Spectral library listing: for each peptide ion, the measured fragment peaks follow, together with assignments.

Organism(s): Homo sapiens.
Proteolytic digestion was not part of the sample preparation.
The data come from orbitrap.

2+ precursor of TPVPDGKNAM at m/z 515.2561
72.080; 0.239 "imm(V)"
74.061; 0.026 "a1"
84.045; 0.027
84.082; 0.063 "imm(K-NH3)"
86.097; 0.151
101.072; 0.022
102.056; 0.015
110.072; 0.049
118.087; 0.012
120.081; 0.022
129.103; 0.094
136.076; 0.097
143.118; 0.014
150.059; 0.016 "y1"
157.135; 0.017
169.134; 0.037
171.113; 0.054 "a2"
173.094; 0.011
173.129; 0.020
175.108; 0.011
186.125; 0.014
189.124; 0.017
197.129; 0.032
199.108; 0.131 "b2"
201.088; 0.017
216.805; 0.018
249.160; 0.054
277.155; 0.017
280.167; 0.018 "b3-H2O"
298.177; 0.081 "b3"
371.214; 0.022
380.194; 0.011
398.204; 0.047 "internal PDGK"
407.710; 0.022
458.237; 0.018
494.240; 0.019
508.303; 0.024
512.250; 0.026 "internal PDGKN"
520.256; 0.035 "y5"
583.286; 0.057 "internal PDGKNA"
635.285; 0.023 "y6"
637.360; 0.018
715.314; 0.024 "y7-NH3"
729.315; 0.034
732.336; 0.393 "y7"
751.382; 0.018
752.387; 0.046
814.406; 0.033
831.406; 0.016 "y8"
842.402; 0.065
872.509; 0.011
912.501; 0.013
915.456; 0.021
929.538; 0.159
930.332; 0.039
969.558; 0.010
1011.587; 0.084
1028.605; 1.000
Estimated confidence: very strong

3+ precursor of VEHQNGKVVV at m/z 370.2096
84.045; 0.066 "imm(E-H2O)"
84.082; 0.225 "imm(K-NH3)"
86.098; 0.064
101.916; 0.079
102.056; 0.039 "imm(E)"
110.072; 0.151 "imm(H)"
118.087; 0.283 "y1"
120.082; 0.095
129.103; 0.166
130.065; 0.057
146.061; 0.050
158.060; 0.115
159.092; 0.142
171.150; 0.064
173.072; 0.041
188.071; 0.096
199.144; 0.053 "y2-H2O"
201.123; 0.070 "a2"
202.050; 0.060
205.098; 0.027
217.008; 0.053
217.155; 0.080 "y2"
249.100; 0.141
267.109; 0.115
285.010; 0.044
287.173; 0.078
293.165; 0.065
321.854; 0.029
323.674; 0.087
332.680; 0.030
355.071; 0.082
355.193; 0.032
365.192; 0.031
366.177; 0.073 "b3"
368.217; 0.054
383.205; 0.040
388.693; 0.028 "b7-NH3^2"
395.172; 0.026
415.219; 0.039
424.228; 0.041
429.218; 0.048
431.731; 0.026
432.738; 0.151
440.753; 0.035 "y8^2"
461.253; 0.028
482.271; 0.080
565.284; 0.028
626.368; 0.031
646.345; 0.027
665.301; 0.033 "b6"
676.312; 0.028
682.327; 0.050
757.377; 0.101
775.391; 0.281 "b7-H2O"
793.392; 0.247 "b7"
820.460; 0.335
846.460; 0.148
858.471; 0.119
874.443; 0.167 "b8-H2O"
892.469; 0.174 "b8"
904.479; 0.037
921.507; 1.000
991.532; 0.051 "b9"
1090.553; 0.114
Estimated confidence: very strong

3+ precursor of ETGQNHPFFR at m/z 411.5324
86.096; 0.344
101.071; 0.046 "imm(Q)"
102.056; 0.088 "a1"
110.072; 0.302 "imm(H)"
112.087; 0.040 "imm(R-NH3)"
120.081; 0.167 "imm(F)"
129.103; 0.119
136.076; 0.028
139.086; 0.039
140.071; 0.261
145.097; 0.043
158.092; 0.036 "y1-NH3"
173.129; 0.068
175.119; 0.511 "y1"
183.113; 0.045
185.092; 0.221
186.088; 0.044 "internal GQ"
187.108; 0.060
195.076; 0.098
197.128; 0.027
201.087; 0.063
201.123; 0.060
209.140; 0.071
212.165; 0.075
213.087; 0.098 "b2-H2O"
235.083; 0.060
237.136; 0.122
251.161; 0.038
252.109; 0.068 "internal NH"
291.690; 0.066
303.214; 0.035
322.186; 0.031 "y2"
333.156; 0.068
337.114; 0.054
350.158; 0.210
350.205; 0.075
352.184; 0.051 "y5^2"
363.140; 0.039
367.258; 0.062
392.174; 0.083
394.219; 0.059
400.697; 0.036 "y6-NH3^2"
404.259; 0.052
419.242; 0.068
437.250; 0.112
449.280; 0.044
469.255; 0.065 "y3"
484.227; 0.043
484.727; 0.068
501.319; 0.080
549.282; 0.044 "y4-NH3"
565.308; 0.057
566.310; 1.000 "y4"
584.354; 0.121
633.298; 0.068
703.373; 0.094 "y5"
742.392; 0.144
817.408; 0.226 "y6"
928.442; 0.276 "y7-NH3"
985.459; 0.295 "y8-NH3"
996.619; 0.048
1002.489; 0.357 "y8"
1058.588; 0.160
1133.682; 0.696
Estimated confidence: very strong

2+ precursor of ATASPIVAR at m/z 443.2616
70.066; 0.098 "imm(P)"
72.081; 0.043 "imm(V)"
74.061; 0.070 "imm(T)"
83.061; 0.030
84.045; 0.023
86.097; 0.120 "imm(L/I)"
100.076; 0.102
102.056; 0.015
110.061; 0.025
110.072; 0.024
112.088; 0.016 "imm(R-NH3)"
120.081; 0.014
127.087; 0.056
129.102; 0.024
131.082; 0.021 "internal AS-CO"
143.118; 0.011 "internal VA-CO"
145.098; 0.237 "a2"
155.082; 0.172 "b2-H2O"
159.077; 0.075 "internal AS"
171.112; 0.016 "internal VA"
173.092; 0.245 "b2"
175.119; 0.095 "y1"
181.097; 0.032
183.150; 0.036 "internal PI-CO"
185.092; 0.023 "internal SP"
211.145; 0.028 "internal PI"
217.442; 0.010
226.119; 0.168 "b3-H2O"
242.113; 0.019 "internal TAS-H2O"
244.093; 0.020
244.130; 0.023 "b3"
246.156; 0.024 "y2"
260.125; 0.028 "internal TAS"
286.141; 0.027
303.167; 0.015 "a4"
310.212; 0.012 "internal PIV"
313.151; 0.024 "b4-H2O"
321.700; 0.055 "y6^2"
331.162; 0.027 "b4"
345.225; 0.072 "y3"
392.742; 0.017
400.243; 0.012
417.245; 0.017
421.254; 0.033
458.308; 0.073 "y4"
531.289; 0.057
537.241; 0.015
538.332; 0.024 "y5-NH3"
555.362; 1.000 "y5"
565.237; 0.020
607.315; 0.024
624.385; 0.064 "y6-H2O"
632.335; 0.011
642.392; 0.345 "y6"
695.415; 0.071 "y7-H2O"
713.430; 0.451 "y7"
814.479; 0.010 "y8"
Estimated confidence: very strong

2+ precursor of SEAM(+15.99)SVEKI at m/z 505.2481
70.066; 0.068
72.082; 0.094 "imm(V)"
84.045; 0.036 "imm(E-H2O)"
84.082; 0.191 "imm(K-NH3)"
86.097; 0.396 "imm(L/I)"
102.056; 0.078 "imm(E)"
110.072; 0.072
120.081; 0.164
126.055; 0.103
129.103; 0.710
132.102; 0.121 "y1"
136.077; 0.050
138.056; 0.112
144.066; 0.031
154.050; 0.174
166.054; 0.039
171.077; 0.217
173.093; 0.039
173.130; 0.059
187.108; 0.037 "internal SV"
189.088; 1.000 "a2"
199.072; 0.035 "b2-H2O"
202.054; 0.111
217.082; 0.930 "b2"
219.080; 0.098 "internal AM(+15.99)"
235.074; 0.046 "internal M(+15.99)S"
240.135; 0.281 "internal EK-H2O"
243.171; 0.042 "y2-NH3"
249.124; 0.047
258.145; 0.098 "internal EK"
260.197; 0.345 "y2"
270.109; 0.040 "b3-H2O"
288.121; 0.256 "b3"
306.114; 0.058 "internal AM(+15.99)S"
316.150; 0.046 "internal SVE"
330.112; 0.045
333.104; 0.060
361.690; 0.041 "y6^2"
371.230; 0.078 "y3-H2O"
387.170; 0.077
389.240; 0.167 "y3"
405.182; 0.038 "internal AM(+15.99)SV"
417.143; 0.037 "b4-H2O"
418.996; 0.105
435.155; 0.091 "b4"
456.211; 0.033
463.184; 0.037 "internal M(+15.99)SVE"
488.308; 0.069 "y4"
516.213; 0.039
534.228; 0.088
557.335; 0.061 "y5-H2O"
575.341; 0.434 "y5"
601.115; 0.047
603.246; 0.045 "b6-H2O"
617.337; 0.043
658.383; 0.077
662.314; 0.033
680.327; 0.042
722.376; 0.286 "y6"
729.416; 0.430 "y7-CH4SO"
732.362; 0.075
775.399; 0.065 "y7-H2O"
793.415; 0.861 "y7"
1009.563; 0.056
Estimated confidence: very strong